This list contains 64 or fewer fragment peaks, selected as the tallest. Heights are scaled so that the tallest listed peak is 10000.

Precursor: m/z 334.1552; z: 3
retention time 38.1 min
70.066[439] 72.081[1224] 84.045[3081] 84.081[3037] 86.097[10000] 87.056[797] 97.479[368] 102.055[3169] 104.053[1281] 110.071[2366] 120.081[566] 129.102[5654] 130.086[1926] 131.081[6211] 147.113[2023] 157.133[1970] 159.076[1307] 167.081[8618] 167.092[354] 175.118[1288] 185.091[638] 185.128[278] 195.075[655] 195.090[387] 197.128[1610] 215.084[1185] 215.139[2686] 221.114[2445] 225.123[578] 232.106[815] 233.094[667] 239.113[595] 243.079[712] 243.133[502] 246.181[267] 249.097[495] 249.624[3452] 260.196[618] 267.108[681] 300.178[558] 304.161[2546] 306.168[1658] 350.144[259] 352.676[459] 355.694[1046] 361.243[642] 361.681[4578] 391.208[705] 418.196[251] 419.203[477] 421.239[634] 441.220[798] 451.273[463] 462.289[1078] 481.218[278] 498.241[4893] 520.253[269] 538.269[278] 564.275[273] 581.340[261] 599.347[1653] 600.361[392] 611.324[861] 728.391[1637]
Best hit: EMELGHER, probability 0.99
PTMs: none; Molecular formula: C40H65N13O15S; Error: -0.6 ppm; Matched intensity: 49%; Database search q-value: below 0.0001; Residues whose order the peaks leave open: E1-E3
Matched peaks: imm E-H2O at 84.045; imm L/I at 86.097; a1 at 102.055; imm M at 104.053; imm H at 110.071; y1 at 175.118; int. EL-CO at 215.139; y3^2 at 221.114; int. EL-H2O at 225.123; a2 at 233.094; int. HE-CO at 239.113; b2-H2O at 243.079; int. EL at 243.133; int. HE-H2O at 249.097; y4^2 at 249.624; int. HE at 267.108; y2 at 304.161; y5^2 at 306.168; y6-H2O^2 at 361.681; y3 at 441.220; y4-NH3 at 481.218; y4 at 498.241; y5 at 611.324
Probably mixed in: SAIEHTTLK, charge 3, m/z 333.85; its peaks: y1 at 147.113; b2 at 159.076; y2 at 260.196; y3 at 361.243; y4 at 462.289; y5 at 599.347; y6 at 728.391

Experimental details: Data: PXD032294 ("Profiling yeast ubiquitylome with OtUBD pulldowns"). Sample from Saccharomyces cerevisiae. The digest was prepared with trypsin. Measurements were performed with Q Exactive as the instrument.